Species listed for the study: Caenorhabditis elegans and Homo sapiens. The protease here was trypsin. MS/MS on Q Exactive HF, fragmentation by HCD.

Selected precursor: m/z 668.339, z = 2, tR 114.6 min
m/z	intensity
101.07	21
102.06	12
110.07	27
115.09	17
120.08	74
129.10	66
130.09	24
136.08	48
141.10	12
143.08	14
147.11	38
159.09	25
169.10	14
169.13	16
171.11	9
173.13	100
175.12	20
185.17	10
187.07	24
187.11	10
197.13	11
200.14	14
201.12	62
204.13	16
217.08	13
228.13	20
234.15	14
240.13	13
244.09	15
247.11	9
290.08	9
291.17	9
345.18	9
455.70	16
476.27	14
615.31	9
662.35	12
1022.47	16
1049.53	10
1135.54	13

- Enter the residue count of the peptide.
  Length: 11 residues.

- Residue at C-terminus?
  Lysine, symbol K.

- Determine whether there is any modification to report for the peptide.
  Yes, record carbamidomethylation on C4 and deamidation on Q5.

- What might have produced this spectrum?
  TVIC[Carbamidomethyl]Q[Deamidated]AWLESK
P(correct): 98%
Competing matches: none close

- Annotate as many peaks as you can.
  {"y1+": 147.11, "y2+": 234.15, "y4+": 476.27, "y5+": 662.35, "y8+": 1022.47, "y9+": 1135.54, "b2+": 201.12, "y1-H2O+": 129.10, "y1-NH3+": 130.09, "y3-H2O+": 345.18, "a2+": 173.13, "immonium E": 102.06, "immonium W": 159.09}